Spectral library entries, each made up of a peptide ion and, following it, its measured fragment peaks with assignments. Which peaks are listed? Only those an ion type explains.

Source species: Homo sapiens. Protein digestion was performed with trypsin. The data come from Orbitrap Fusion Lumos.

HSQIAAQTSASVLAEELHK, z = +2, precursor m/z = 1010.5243
m/z: 225.098; height: 90; ion: b(2)
m/z: 266.162; height: 31; ion: y(2)-H2O
m/z: 284.172; height: 83; ion: y(2)
m/z: 353.158; height: 75; ion: b(3)
m/z: 438.245; height: 25; ion: a(4)
m/z: 466.243; height: 63; ion: b(4)
m/z: 509.285; height: 24; ion: a(5)
m/z: 537.279; height: 42; ion: b(5)
m/z: 591.311; height: 18; ion: b(12)++
m/z: 608.314; height: 38; ion: b(6)
m/z: 726.386; height: 40; ion: y(6)
m/z: 736.380; height: 31; ion: b(7)
m/z: 839.464; height: 43; ion: y(7)
m/z: 1001.520; height: 53; ion: prec-H2O++
m/z: 1002.031; height: 86; ion: prec-NH3++
m/z: 1025.577; height: 39; ion: y(9)
m/z: 1082.514; height: 31; ion: b(11)
m/z: 1163.579; height: 36; ion: b(12)-H2O
m/z: 1183.636; height: 53; ion: y(11)
m/z: 1284.675; height: 77; ion: y(12)
m/z: 1294.680; height: 19; ion: b(13)
m/z: 1412.760; height: 49; ion: y(13)
m/z: 1483.781; height: 87; ion: y(14)
m/z: 1554.819; height: 100; ion: y(15)
m/z: 1623.803; height: 31; ion: b(16)
m/z: 1736.896; height: 39; ion: b(17)
Match confidence: high